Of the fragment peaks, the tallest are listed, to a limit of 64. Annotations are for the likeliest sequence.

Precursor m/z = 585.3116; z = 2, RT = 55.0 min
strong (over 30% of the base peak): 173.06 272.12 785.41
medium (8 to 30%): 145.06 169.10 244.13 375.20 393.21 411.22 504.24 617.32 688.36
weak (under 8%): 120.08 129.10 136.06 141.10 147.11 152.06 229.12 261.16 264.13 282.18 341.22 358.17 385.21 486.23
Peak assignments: {"147.11": "y1+", "261.16": "y2+", "375.20": "y3+", "504.24": "y4+", "617.32": "y5+", "688.36": "y6+", "785.41": "y7+", "393.21": "y7++", "173.06": "b1+", "272.12": "b2+", "385.21": "b3+", "129.10": "y1-H2O+", "358.17": "y3-NH3+", "486.23": "y4-H2O+", "145.06": "a1+", "244.13": "a2+", "141.10": "internal PA-CO", "169.10": "internal PA", "282.18": "internal LPA", "411.22": "internal PALE"}
Sequences that fit: {"(+43.01)-EVLPALENNK": "90%"}
Modifications: carbamylation on the N-terminus
Chemical formula: C50H84N14O18
Error: -0.1 ppm
Cleavages seen: 9 of 9
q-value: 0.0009
Observed mass: 1168.609 Da
Order taken from the database: none

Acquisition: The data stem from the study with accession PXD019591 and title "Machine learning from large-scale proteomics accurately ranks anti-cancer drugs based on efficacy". This one is from Homo sapiens. Conditions of this sample: material: cancer cell line. Digestion protease: trypsin. Acquired on Q Exactive Plus.